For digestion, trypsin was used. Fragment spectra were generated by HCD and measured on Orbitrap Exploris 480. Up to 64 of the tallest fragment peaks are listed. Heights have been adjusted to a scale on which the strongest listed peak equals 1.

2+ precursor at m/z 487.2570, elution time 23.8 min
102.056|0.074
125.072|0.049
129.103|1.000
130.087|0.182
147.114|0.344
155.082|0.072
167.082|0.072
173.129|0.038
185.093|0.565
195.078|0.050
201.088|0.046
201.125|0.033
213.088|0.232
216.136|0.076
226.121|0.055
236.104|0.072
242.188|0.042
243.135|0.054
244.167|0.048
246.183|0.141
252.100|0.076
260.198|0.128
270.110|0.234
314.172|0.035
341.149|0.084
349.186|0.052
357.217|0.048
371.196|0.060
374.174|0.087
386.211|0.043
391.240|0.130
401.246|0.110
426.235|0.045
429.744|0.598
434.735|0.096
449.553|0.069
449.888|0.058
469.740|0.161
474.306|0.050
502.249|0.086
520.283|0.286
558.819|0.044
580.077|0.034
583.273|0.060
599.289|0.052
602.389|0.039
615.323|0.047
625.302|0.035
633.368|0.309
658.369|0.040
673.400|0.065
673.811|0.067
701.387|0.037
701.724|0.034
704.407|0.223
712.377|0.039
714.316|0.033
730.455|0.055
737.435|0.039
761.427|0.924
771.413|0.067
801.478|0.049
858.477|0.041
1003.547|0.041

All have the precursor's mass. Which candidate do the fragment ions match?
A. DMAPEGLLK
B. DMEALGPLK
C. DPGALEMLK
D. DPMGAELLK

Answer: C (DPGALEMLK). Matching the b and y ions to the spectrum gives 5 for A, 5 for B, 14 for C and 7 for D.

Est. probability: 0.99
Identified fragments:
147.114 → y1
260.198 → y2
391.240 → y3
520.283 → y4
633.368 → y5
704.407 → y6
761.427 → y7
858.477 → y8
429.744 → y8^2
213.088 → b2
270.110 → b3
341.149 → b4
583.273 → b6
714.316 → b7
129.103 → y1-18
130.087 → y1-17
242.188 → y2-18
195.078 → b2-18
252.100 → b3-18
185.093 → a2
155.082 → internal PG
226.121 → internal PGA
243.135 → internal LE
314.172 → internal ALE
371.196 → internal GALE
374.174 → internal LEM
599.289 → internal PGALEM
102.056 → immonium E